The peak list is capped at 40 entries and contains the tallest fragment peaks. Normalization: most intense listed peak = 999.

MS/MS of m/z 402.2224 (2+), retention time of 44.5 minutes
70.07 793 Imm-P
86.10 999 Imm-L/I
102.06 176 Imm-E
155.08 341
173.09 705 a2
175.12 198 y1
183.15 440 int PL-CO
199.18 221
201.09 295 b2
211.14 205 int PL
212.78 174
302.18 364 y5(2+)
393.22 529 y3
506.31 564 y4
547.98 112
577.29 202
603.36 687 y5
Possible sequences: {"AEPLFAR": "strong, 90%"}
Modifications: none; Formula: C37H58N10O10; Theoretical neutral mass: 802.4337 Da; Precursor mass error: -4.3 ppm; Cleavages seen: 4 of 6; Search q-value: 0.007; Order taken from the database: A1-E2, F5-A6

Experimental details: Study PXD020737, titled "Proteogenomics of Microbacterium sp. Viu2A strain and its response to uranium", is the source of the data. In terms of species, the sample is from Microbacterium sp. Recorded for this sample: strain: Viu2A. The protease used was trypsin. Spectra from Q Exactive HF.